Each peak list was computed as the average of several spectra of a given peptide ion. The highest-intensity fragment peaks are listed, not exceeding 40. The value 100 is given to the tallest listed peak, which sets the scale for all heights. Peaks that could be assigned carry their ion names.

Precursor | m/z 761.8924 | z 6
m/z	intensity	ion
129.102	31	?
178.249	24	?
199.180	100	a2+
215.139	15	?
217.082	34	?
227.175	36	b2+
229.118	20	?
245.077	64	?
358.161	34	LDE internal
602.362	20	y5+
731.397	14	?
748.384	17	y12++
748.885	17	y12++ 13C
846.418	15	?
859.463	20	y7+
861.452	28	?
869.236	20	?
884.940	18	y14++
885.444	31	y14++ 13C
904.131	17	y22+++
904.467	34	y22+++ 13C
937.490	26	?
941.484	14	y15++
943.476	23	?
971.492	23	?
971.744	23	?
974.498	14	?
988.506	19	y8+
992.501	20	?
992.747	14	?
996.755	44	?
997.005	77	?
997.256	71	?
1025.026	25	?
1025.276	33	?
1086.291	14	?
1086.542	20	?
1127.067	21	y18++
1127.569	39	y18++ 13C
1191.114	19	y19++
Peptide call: ILDELTLC(cam)RSDLEAQVESLKEELLC(cam)LKQNHEQEVNTLR
Est. probability: 0.90
Modified residues: carbamidomethylation on C8 and carbamidomethylation on C25; Molecular formula: C193H325N55O68S2; Calculated monoisotopic mass: 4565.3105 Da; Bonds covered: 10 of 37; Protein's organism: Homo sapiens

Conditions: Taxonomy: Homo sapiens. MS/MS fragmentation: HCD.